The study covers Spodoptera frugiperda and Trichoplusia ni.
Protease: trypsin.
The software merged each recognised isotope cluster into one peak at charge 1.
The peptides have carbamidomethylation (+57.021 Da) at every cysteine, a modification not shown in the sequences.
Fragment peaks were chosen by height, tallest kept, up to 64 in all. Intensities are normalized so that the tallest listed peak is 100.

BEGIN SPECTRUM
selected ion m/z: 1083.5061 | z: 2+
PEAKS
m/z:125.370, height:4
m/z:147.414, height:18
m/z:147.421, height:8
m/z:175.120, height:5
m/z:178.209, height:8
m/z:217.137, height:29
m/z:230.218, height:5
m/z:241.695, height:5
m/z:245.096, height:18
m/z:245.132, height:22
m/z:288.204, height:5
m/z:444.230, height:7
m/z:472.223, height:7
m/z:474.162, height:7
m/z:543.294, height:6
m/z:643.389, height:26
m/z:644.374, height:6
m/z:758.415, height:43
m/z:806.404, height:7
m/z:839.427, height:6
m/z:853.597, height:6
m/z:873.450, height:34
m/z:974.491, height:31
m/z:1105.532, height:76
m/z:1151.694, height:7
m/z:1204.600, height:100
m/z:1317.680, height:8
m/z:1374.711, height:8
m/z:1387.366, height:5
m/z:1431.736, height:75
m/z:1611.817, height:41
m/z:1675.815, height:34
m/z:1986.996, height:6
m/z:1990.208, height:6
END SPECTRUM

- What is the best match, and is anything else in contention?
  MLMDPM(ox)GGIVMTN(deam)DGNAILR
Certainty: fairly high, 85%
Runners-up: MLMDP(ox)MGGIVMTN(deam)DGNAILR - very low, 10%

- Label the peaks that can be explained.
  y1: 175.120
a2: 217.137
int(PM(ox)): 245.096
b2: 245.132
y2: 288.204
int(PM(ox)GGI): 472.223
y6: 643.389
y7: 758.415
y8: 873.450
y9: 974.491
y10: 1105.532
y11: 1204.600
y12: 1317.680
y13: 1374.711
y14: 1431.736
y16-64: 1611.817
y16: 1675.815